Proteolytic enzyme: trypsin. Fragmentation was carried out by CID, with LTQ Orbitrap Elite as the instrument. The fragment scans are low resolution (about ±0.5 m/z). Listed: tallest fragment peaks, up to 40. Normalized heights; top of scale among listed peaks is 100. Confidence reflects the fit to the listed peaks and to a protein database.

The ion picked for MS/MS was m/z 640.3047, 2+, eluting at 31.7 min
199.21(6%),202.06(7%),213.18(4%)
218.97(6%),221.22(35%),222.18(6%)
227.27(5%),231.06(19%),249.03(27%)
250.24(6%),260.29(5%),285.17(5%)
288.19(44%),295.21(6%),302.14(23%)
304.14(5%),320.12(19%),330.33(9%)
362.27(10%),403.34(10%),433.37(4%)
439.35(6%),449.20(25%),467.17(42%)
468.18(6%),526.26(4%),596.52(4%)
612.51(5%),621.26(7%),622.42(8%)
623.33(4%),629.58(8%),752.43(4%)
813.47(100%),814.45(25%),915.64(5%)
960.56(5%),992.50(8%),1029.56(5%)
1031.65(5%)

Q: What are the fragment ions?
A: [(288.19, "y2"), (403.34, "y3"), (629.58, "y5"), (813.47, "y7"), (960.56, "y8"), (1031.65, "y9"), (249.03, "b2"), (320.12, "b3"), (467.17, "b4"), (992.50, "b9"), (231.06, "b2-H2O"), (302.14, "b3-H2O"), (449.20, "b4-H2O"), (221.22, "a2"), (439.35, "a4"), (468.18, "b4 isotope"), (814.45, "y7 isotope")]

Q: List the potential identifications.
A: FTAM[+15.9949]PSPEDLR
Est. probability: 99%

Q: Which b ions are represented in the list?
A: b2, b3, b4 and b9.